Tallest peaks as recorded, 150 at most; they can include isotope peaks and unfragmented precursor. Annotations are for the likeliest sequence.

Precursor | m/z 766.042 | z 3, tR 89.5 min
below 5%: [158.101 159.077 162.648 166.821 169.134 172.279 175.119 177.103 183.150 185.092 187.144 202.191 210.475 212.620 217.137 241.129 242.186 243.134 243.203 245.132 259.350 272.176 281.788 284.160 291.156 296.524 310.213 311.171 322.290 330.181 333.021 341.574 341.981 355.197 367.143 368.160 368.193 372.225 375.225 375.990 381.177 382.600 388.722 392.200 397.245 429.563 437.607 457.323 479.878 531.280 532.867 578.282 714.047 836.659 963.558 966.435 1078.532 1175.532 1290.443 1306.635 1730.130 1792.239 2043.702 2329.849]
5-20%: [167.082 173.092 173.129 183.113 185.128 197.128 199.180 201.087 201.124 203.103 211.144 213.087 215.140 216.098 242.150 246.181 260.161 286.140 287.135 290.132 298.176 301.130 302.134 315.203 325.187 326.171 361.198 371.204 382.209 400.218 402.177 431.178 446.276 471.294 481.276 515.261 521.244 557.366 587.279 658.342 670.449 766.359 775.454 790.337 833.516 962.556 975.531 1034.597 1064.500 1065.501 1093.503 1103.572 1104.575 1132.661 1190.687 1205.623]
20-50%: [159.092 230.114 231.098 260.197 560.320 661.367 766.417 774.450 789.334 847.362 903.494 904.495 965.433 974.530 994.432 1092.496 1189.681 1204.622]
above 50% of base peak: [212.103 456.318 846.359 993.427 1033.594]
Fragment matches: y2 +IK 260.20, y3 +W 446.28, y4 +N 560.32, y5 +T 661.37, y6 +L 774.45, y7 +E 903.49, y8 +A 974.53, y9 +E 1103.57, y10 +T 1204.62, b3 +RVD 371.20, b5 +TD 587.28, b7 +SD 789.33, b8 +G 846.36, b9 +F 993.43, b10 +V 1092.50, y2-H2O 242.19, b3-H2O++ 177.10, b11-H2O 1175.53, a9 965.43, a10 1064.50, internal TEA 302.13, internal TNW 402.18, internal VDTD 431.18, internal LTNW 515.26, imm(W) 159.09, y6 isotope 775.45, b7 isotope 790.34, b8 isotope 847.36, y7 isotope 904.50, a9 isotope 966.44, y8 isotope 975.53, b9 isotope 994.43, a10 isotope 1065.50, b10 isotope 1093.50, y9 isotope 1104.58, y10 isotope 1205.62
Match: RVDTDSDGFVTEAELTNWIK
Certainty: 99%
Modifications: none | Calculated mass: 2295.1019 Da | Share of listed intensity explained: 46% | Cleavages seen: 14 of 19 | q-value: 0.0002 | Measured neutral mass: 2295.104 Da | Residues the ladder does not order: R1-D3, T4-D5, S6-D7, I19-K20
Looks chimeric with: GTALGVAEYLTPVLK (2+), giving b2 159.08, b3 230.11, b5 400.22, y4 456.32, y5 557.37, y6 670.45, y7 833.52, y8 962.56, y9 1033.59, y10 1132.66, y11 1189.68

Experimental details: Digested with trypsin. Mass spectrometer used: Q Exactive.